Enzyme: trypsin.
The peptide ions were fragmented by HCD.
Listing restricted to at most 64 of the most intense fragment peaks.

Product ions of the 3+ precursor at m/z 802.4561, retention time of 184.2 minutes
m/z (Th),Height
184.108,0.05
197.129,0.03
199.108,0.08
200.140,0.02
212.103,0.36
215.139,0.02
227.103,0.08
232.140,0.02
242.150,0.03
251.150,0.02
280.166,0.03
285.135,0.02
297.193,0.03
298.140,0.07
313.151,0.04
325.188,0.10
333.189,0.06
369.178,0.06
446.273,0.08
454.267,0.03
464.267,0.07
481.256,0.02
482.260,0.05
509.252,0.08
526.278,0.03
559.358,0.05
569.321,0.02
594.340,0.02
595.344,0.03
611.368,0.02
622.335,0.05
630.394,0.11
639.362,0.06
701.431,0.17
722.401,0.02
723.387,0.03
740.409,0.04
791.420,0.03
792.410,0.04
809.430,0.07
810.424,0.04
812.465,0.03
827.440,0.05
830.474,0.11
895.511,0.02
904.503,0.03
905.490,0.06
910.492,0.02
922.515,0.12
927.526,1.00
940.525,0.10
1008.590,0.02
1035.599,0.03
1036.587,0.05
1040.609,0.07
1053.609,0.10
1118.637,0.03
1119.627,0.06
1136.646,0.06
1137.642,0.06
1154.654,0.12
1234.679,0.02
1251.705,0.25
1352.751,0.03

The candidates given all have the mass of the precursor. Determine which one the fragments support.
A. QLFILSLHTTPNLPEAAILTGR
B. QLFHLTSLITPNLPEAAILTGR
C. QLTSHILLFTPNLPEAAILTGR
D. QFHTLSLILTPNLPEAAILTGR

B

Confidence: 99%
What each peak is: y(2) 232.14; y(3) 333.19; y(4) 446.27; y(5) 559.36; y(6) 630.39; y(7) 701.43; y(8) 830.47; y(9) 927.53; y(9) 2+ 464.27; y(10) 1040.61; y(13) 1352.75; b(2) 242.15; b(4) 526.28; b(5) 639.36; b(6) 740.41; b(7) 827.44; b(8) 940.53; b(9) 1053.61; b(10) 1154.65; b(11) 1251.71; y(8)-H2O 812.47; y(9)-NH3 910.49; b(4)-NH3 509.25; b(5)-NH3 622.34; b(6)-H2O 722.40; b(6)-NH3 723.39; b(7)-H2O 809.43; b(8)-H2O 922.52; b(9)-H2O 1035.60; b(9)-NH3 1036.59; b(10)-H2O 1136.65; b(10)-NH3 2+ 569.32; b(11)-NH3 1234.68; a(5) 611.37; int. PN-CO 184.11; int. LT-H2O 197.13; int. TP 199.11; int. PN 212.10; int. LT 215.14; int. PE 227.10; int. HL 251.15; int. FH 285.14; int. PEA 298.14; int. TPN 313.15; int. PNL 325.19; int. PEAA 369.18; int. PEAAI 482.26; int. PEAAIL 595.34; b(10)-H2O M+1 1137.64